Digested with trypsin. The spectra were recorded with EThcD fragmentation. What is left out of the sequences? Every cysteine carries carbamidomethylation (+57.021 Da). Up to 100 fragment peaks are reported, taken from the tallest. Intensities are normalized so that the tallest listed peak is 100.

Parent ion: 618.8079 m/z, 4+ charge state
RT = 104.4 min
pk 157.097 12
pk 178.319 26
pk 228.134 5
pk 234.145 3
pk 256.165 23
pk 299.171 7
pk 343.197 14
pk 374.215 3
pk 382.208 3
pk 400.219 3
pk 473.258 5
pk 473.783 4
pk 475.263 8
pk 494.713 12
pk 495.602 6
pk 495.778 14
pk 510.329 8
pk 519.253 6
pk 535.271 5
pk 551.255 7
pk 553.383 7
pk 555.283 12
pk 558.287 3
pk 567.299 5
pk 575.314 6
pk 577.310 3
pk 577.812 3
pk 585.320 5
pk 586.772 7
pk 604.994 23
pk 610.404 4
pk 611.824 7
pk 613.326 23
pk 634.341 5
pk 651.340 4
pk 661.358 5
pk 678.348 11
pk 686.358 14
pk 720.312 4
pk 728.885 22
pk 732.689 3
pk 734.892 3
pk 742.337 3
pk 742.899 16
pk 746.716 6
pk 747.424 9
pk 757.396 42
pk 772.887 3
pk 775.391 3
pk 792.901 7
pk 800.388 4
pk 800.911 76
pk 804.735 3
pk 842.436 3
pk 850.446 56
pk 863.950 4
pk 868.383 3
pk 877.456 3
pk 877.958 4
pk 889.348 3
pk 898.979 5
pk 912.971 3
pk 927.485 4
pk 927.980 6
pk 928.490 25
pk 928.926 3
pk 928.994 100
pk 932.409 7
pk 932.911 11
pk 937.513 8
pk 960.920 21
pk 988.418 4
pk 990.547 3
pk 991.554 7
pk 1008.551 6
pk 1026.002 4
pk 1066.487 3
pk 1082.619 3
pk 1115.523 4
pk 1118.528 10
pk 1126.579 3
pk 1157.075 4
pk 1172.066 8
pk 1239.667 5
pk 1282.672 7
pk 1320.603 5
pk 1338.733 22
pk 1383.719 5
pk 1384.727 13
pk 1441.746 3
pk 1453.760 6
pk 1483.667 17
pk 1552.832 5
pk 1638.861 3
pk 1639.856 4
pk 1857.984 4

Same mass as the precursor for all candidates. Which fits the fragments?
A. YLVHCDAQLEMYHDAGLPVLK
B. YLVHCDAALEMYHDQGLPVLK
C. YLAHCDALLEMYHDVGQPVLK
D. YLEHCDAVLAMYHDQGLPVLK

Choice D (YLEHCDAVLAMYHDQGLPVLK).

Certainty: secure, 99%
Peaks accounted for:
y10^2	585.320
y12^2	686.358
y13^2	742.899
y13^3	495.602
y19^3	732.689
z5	553.383
z6	610.404
z9	990.547
z9^2	495.778
z10^2	577.310
z12^2	678.348
z13^2	734.892
z16^2	877.456
z18^2	1026.002
b7	889.348
b8	988.418
b8^2	494.713
b9^2	551.255
b10^2	586.772
c5	720.312
c9	1118.528
c11	1320.603
c12	1483.667
c12^2	742.337
c14^2	868.383
c15^2	932.409
c16^2	960.920
c19^2	1115.523
c20^2	1172.066
z9+1	991.554
internal-QGL	299.171
z10^2 13C	577.812
z16^2 13C	877.958
c15^2 13C	932.911